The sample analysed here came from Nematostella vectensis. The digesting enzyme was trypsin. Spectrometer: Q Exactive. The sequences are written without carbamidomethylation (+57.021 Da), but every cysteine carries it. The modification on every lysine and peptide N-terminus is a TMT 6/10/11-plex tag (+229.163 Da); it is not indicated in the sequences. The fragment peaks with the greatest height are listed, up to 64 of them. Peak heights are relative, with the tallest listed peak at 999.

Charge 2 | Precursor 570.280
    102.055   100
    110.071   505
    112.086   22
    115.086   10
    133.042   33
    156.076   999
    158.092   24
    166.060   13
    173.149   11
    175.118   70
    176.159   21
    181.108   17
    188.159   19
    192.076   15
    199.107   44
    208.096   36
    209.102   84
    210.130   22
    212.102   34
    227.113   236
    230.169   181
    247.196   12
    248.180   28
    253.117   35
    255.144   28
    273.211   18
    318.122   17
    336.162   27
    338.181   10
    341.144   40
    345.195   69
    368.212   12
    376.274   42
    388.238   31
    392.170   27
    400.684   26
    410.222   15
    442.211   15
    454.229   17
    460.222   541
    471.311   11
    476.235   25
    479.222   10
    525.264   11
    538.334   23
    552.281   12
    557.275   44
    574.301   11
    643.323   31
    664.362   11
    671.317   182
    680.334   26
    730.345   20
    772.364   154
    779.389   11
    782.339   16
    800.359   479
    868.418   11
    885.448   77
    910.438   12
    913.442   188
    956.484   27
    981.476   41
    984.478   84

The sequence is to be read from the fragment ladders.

Neutral precursor mass: 1138.545 Da, from m/z 570.280 at charge 2+.

y ions: C-terminus first, starting mass water plus a proton (19.018):
y1 156.076: +137.058 = H
y2 227.113: +71.037 = A
y 680.334: +453.221 = a gap, left open
From the last y ion up to MH+: 459.22 = maybe D + D, after taking off the terminal +229.16

b series | from N-terminus | start H+ (1.007):
b1 345.195: +344.188 = D with the terminal +229.16
b2 460.222: +115.027 = D
b3 557.275: +97.053 = P
b4 671.317: +114.042 = N
b5 800.359: +129.042 = E
b6 913.442: +113.083 = L/I
b7 984.478: +71.036 = A
Last b -> MH+ - H2O (whole peptide): 137.06 = H

The matched peptide reads DDPNELAH and has a calculated mass of 1138.546 Da. Note that the steps do not separate L from I.

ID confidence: confident, 99%
Fragment matches: y1 156.076, y2 227.113, y6 680.334, b1 345.195, b2 460.222, b3 557.275, b4 671.317, b5 800.359, b6 913.442, b7 984.478, y2-H2O 209.102, b2-H2O 442.211, a4 643.323, a5 772.364, a6 885.448, a7 956.484, int(PN) 212.102, int(PNE) 341.144, int(PNEL) 454.229, int(PNELA) 525.264, Imm-E 102.055, Imm-H 110.071, intact tag 230.169